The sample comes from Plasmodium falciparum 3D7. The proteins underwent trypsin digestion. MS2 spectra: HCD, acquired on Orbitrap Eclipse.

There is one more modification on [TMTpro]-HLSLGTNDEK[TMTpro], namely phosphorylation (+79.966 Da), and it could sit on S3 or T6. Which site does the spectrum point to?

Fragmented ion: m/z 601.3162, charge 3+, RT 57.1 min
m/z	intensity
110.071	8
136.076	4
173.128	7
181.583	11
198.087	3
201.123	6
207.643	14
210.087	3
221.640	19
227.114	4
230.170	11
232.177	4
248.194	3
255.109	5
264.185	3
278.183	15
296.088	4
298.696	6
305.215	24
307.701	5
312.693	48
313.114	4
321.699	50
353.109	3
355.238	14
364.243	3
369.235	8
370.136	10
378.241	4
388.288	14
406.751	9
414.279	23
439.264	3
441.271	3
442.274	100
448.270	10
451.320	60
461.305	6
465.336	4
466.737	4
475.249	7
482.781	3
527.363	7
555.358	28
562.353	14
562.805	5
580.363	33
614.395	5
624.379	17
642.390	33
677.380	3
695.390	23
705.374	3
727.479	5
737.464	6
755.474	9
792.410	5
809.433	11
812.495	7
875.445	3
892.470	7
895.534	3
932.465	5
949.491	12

The modification sits at T6, so the peptide is [TMTpro]-HLSLGT[Phospho]NDEK[TMTpro]. Localization to T6 is in line with b3++ at 321.699, b3+ at 642.390 and b4+ at 755.474; localization to S3 is not.

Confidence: 99%
Fragment ions: {"110.071": "immonium H", "173.128": "internal LS-CO", "201.123": "internal LS", "221.640": "b1++", "278.183": "b2++", "305.215": "cleaved tag", "312.693": "b3-H2O++", "321.699": "b3++", "369.235": "b4-H2O++", "378.241": "b4++", "406.751": "b5++", "414.279": "a1+", "442.274": "b1+", "448.270": "b6-H3PO4++", "451.320": "y1+", "475.249": "y6-H3PO4++", "527.363": "a2+", "555.358": "b2+", "562.353": "y2-H2O+", "562.805": "b8-H3PO4++", "580.363": "y2+", "614.395": "a3+", "624.379": "b3-H2O+", "642.390": "b3+", "677.380": "y3-H2O+", "695.390": "y3+", "727.479": "a4+", "737.464": "b4-H2O+", "755.474": "b4+", "792.410": "y4-NH3+", "809.433": "y4+", "812.495": "b5+", "892.470": "y5-H3PO4+", "895.534": "b6-H3PO4+", "949.491": "y6-H3PO4+"}